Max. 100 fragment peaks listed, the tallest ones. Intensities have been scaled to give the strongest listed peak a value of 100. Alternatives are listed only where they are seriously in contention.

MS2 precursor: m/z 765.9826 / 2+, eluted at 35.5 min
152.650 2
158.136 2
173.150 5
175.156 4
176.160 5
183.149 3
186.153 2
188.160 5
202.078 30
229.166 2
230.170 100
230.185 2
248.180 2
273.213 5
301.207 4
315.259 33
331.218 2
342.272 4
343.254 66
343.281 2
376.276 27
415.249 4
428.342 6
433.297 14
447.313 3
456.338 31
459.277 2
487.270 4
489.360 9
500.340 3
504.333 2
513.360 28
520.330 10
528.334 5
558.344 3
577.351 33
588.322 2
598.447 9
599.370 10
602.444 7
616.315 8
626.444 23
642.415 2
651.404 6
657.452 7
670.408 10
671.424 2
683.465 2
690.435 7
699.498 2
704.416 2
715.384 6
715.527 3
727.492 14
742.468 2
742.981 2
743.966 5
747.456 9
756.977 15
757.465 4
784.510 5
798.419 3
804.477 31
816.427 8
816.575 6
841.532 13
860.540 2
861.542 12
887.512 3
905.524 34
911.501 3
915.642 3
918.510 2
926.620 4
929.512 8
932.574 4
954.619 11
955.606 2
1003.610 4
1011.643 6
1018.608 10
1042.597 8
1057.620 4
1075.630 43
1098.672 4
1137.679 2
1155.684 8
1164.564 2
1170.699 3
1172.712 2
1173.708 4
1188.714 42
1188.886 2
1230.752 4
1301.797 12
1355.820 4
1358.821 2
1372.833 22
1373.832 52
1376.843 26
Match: (tmt)-IIGLTGGIGSGK(tmt)
P(correct): 0.99
PTMs: a TMT 6/10/11-plex tag on the N-terminus and a TMT 6/10/11-plex tag on K12
Theoretical neutral mass: 1529.9547 Da
Precursor error: -2.6 ppm
Bond coverage: 11 of 11
Order not shown by the fragments: none
Ion assignments: y1 at 376.28, y2 at 433.30, y3 at 520.33, y4 at 577.35, y5 at 690.44, y6 at 747.46, y7 at 804.48, y8 at 905.52, y9 at 1018.61, y10 at 1075.63, y11 at 1188.71, b1 at 343.25, b2 at 456.34, b3 at 513.36, b4 at 626.44, b5 at 727.49, b6 at 784.51, b7 at 841.53, b8 at 954.62, b9 at 1011.64, b10 at 1098.67, b11 at 1155.68, y8-H2O at 887.51, y10-H2O at 1057.62, y11-H2O at 1170.70, b11-H2O at 1137.68, a1 at 315.26, a2 at 428.34, a4 at 598.45, a5 at 699.50, a8 at 926.62, parent-H2O^2+ at 756.98, parent-NH3^2+ at 757.47, cleaved tag at 230.17

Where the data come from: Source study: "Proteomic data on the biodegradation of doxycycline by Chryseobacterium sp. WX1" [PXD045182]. Source species: Chryseobacterium sp. P567. Conditions of this sample: strain: WX1; material: cells; time: 24 h; medium: doxycycline degradation medium. Protease for the digest: trypsin. The spectra come from Orbitrap Exploris 480, and fragmentation was by HCD.